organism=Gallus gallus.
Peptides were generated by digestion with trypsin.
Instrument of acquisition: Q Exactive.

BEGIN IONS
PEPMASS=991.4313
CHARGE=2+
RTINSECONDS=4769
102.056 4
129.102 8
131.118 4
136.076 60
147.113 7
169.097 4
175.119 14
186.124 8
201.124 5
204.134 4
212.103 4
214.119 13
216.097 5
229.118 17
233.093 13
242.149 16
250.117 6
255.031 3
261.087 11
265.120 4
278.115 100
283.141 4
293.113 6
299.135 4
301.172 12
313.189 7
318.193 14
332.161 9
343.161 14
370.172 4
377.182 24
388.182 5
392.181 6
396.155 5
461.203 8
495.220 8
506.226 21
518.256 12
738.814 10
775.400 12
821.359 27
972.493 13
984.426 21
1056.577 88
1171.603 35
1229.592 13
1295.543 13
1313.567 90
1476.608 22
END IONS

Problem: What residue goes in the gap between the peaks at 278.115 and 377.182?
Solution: Observed difference: 99.067. Matching residue: valine (V). Residue mass: 99.068.

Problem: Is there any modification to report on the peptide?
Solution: Nope.

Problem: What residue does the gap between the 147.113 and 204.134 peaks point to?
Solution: Subtraction gives 57.021, which matches the residue mass of glycine (G) (57.021).

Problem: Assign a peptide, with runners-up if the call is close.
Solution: YNVEYPTMYSTDAENGK - 99%

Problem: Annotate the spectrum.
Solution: 102.056 is imm(E); 129.102 is y1-18; 136.076 is imm(Y); 147.113 is y1; 186.124 is y2-18; 201.124 is int VE-28; 204.134 is y2; 214.119 is int NV; 229.118 is int VE; 250.117 is a2; 261.087 is b2-17; 265.120 is int EY-28; 278.115 is b2; 293.113 is int EY; 343.161 is int NVE; 377.182 is b3; 392.181 is int VEY; 396.155 is int TMY; 506.226 is b4; 518.256 is y5; 738.814 is y13^2+; 821.359 is y8; 984.426 is y9; 1295.543 is y12-18; 1313.567 is y12